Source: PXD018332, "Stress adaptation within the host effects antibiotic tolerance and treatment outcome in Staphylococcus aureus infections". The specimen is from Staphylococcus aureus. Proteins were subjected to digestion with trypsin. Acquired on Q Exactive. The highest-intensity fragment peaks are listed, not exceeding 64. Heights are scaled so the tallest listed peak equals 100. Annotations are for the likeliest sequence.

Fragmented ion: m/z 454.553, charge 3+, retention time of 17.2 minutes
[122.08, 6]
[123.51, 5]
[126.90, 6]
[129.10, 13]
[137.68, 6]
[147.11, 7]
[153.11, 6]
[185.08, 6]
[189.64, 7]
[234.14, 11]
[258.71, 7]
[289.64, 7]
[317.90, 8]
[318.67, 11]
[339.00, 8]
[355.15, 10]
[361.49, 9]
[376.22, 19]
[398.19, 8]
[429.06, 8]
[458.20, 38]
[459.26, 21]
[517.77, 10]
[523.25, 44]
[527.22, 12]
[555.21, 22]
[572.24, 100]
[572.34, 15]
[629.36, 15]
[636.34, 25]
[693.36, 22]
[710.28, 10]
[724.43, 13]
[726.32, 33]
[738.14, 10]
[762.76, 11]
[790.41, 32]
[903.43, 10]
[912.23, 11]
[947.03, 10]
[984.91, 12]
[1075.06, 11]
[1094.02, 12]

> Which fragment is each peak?
147.11 (y(1)+), 234.14 (y(2)+), 376.22 (y(4)+), 523.25 (y(5)+), 636.34 (y(6)+), 318.67 (y(6)++), 693.36 (y(7)+), 790.41 (y(8)+), 458.20 (b(4)+), 572.24 (b(5)+), 726.32 (b(7)+), 129.10 (y(1)-H2O+), 459.26 (y(5)-CH4SO+), 572.34 (y(6)-CH4SO+), 629.36 (y(7)-CH4SO+), 555.21 (b(5)-NH3+), 355.15 (b(7)-NH3++)

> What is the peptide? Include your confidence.
GREDNPGIM(ox)AASK (firm)

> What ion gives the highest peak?
The peak at m/z 572.24 comes from b(5)+, that is, the first 5 residues (GREDN), charge 1+.

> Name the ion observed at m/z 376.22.
You are looking at y(4)+ at m/z 376.22, which corresponds to the last 4 residues (AASK), charge 1+.